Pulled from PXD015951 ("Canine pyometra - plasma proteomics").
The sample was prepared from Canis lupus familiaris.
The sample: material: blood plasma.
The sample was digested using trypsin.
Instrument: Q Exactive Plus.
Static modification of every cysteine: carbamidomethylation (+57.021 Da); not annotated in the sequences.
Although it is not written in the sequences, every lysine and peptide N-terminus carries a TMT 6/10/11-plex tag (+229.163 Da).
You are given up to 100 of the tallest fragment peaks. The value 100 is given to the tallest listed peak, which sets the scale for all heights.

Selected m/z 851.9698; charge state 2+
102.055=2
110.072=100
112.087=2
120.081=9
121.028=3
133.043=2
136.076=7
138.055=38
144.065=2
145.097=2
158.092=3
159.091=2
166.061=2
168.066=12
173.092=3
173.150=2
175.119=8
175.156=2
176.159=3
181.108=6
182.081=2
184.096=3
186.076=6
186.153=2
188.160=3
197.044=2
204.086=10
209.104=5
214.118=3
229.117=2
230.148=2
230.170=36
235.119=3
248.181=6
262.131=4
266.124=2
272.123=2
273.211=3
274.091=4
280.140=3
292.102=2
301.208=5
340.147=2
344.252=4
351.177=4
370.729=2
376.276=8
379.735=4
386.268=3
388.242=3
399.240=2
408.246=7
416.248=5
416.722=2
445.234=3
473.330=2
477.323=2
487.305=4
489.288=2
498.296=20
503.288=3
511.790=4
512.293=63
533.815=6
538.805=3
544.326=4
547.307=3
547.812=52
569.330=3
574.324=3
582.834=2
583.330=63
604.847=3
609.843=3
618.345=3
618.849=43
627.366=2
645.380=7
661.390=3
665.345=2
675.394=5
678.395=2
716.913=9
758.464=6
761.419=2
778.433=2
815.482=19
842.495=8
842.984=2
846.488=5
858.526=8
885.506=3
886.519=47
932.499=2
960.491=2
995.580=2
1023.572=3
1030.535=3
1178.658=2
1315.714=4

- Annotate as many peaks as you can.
  182.081 → y1
1315.714 → y14
301.208 → b1
388.242 → b2
487.305 → b3
544.326 → b4
645.380 → b5
758.464 → b6
815.482 → b7
886.519 → b8
1023.572 → b9
512.293 → b9^2+
547.812 → b10^2+
583.330 → b11^2+
618.849 → b12^2+
675.394 → b13^2+
761.419 → b15^2+
627.366 → b5-H2O
503.288 → b9-H2O^2+
538.805 → b10-H2O^2+
574.324 → b11-H2O^2+
609.843 → b12-H2O^2+
716.913 → b14-H2O^2+
273.211 → a1
858.526 → a8
995.580 → a9
145.097 → TA-CO internal
173.092 → TA internal
181.108 → AH-CO internal
209.104 → AH internal
214.118 → AAA internal
266.124 → GAH internal
280.140 → AHA internal
351.177 → AHAA internal
110.072 → immonium H
136.076 → immonium Y
230.170 → whole tag

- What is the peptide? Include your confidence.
  ASVGTLGAHAAAITAY 99%

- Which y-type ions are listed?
  y1 and y14.

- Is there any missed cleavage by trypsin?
  None.

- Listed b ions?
  b1, b2, b3, b4, b5, b6, b7, b8, b9, b10, b11, b12, b13 and b15.